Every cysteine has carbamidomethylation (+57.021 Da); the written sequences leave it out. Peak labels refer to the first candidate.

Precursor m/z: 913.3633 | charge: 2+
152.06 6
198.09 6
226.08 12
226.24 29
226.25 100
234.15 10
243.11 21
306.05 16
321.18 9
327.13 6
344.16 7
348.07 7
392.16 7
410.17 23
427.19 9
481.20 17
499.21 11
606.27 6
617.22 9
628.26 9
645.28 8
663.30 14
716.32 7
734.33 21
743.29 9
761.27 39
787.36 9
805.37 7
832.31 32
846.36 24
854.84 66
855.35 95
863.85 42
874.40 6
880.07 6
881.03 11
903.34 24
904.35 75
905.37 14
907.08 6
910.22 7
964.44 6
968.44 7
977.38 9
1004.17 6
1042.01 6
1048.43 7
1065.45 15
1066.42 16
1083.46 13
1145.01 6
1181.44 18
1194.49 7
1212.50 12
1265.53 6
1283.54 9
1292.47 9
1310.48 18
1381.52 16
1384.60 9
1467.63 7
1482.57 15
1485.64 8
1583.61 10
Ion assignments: y2 = 234.15; y3 = 321.18; y5 = 617.22; y7 = 761.27; y8 = 832.31; y9 = 903.34; y10 = 1066.42; y11 = 1181.44; y12 = 1310.48; y13 = 1381.52; y14 = 1482.57; y15 = 1583.61; b2 = 243.11; b3 = 344.16; b6 = 645.28; b10 = 1065.45; y6-H3PO4 = 606.27; y7-H3PO4 = 663.30; y8-H3PO4 = 734.33; y9-H3PO4 = 805.37; y10-H3PO4 = 968.44; y11-H3PO4 = 1083.46; y12-H3PO4 = 1212.50; y12-H2O = 1292.47; y13-H3PO4 = 1283.54; y15-H3PO4 = 1485.64; b2-NH3 = 226.08; b3-NH3 = 327.13; b4-H2O = 427.19; b5-NH3 = 499.21; b6-NH3 = 628.26; b7-NH3 = 743.29; b8-H2O = 905.37; b9-NH3 = 977.38; b10-NH3 = 1048.43; precursor-H2O²⁺ = 904.35
Match: QNTTAEDYAAGSS(+79.97)ESSK 80%; alternatively QNTTAEDYAAGSSES(+79.97)SK 15%
Same sequence; the site is what is uncertain.
Neutral mass: 1824.712 Da

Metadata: Sample organism: Arabidopsis thaliana. Sample conditions: strain: Col-0; genotype: wild type; material: shoot; treatment: abscisic acid (ABA); dose: 50 µM; time: 90 min; extract: phosphopeptide enrichment (HAMMOC). Digestion of the proteins employed trypsin. Fragmentation was carried out by HCD, with Q Exactive as the instrument.